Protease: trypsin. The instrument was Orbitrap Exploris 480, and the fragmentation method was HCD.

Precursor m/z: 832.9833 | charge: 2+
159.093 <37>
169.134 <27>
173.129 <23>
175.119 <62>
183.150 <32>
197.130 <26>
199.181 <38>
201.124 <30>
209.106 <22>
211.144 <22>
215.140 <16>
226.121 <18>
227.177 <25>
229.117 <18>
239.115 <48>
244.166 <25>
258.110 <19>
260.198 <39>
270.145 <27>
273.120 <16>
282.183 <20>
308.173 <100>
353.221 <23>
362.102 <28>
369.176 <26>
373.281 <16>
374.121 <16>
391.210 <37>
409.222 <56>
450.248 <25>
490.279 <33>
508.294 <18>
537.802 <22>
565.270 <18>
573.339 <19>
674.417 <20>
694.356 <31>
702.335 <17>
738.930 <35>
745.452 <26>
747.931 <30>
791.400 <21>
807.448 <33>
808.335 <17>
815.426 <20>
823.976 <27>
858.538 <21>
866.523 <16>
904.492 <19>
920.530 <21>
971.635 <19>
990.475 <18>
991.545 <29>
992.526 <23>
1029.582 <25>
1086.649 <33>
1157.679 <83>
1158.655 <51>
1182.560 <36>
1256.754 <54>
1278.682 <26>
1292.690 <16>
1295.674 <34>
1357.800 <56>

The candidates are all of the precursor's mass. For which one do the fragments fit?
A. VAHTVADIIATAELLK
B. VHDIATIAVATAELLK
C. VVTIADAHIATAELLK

The peptide is VAHTVADIIATAELLK (A). The matched b and y ions number 18 for A, 7 for B and 9 for C.

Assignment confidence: 99%
Fragment annotation: 308.17 b3; 1157.68 y11; 409.22 b4; 1357.80 y13; 1256.75 y12; 239.12 internal-HT; 260.20 y2; 199.18 internal-II-CO; 391.21 b4-H2O; 738.93 y14-H2O²⁺; 807.45 b8; 490.28 b5-H2O; 1086.65 y10; 694.36 b7; 747.93 y14²⁺; 201.12 internal-TV; 991.55 b10; 823.98 p-H2O²⁺; 745.45 y7; 227.18 internal-II; 173.13 internal-TV-CO; 537.80 b11-H2O²⁺; 209.11 internal-AH; 920.53 b9; 858.54 y8; 674.42 y6; 971.64 y9; 229.12 internal-DI; 508.29 b5; 1292.69 b13; 373.28 y3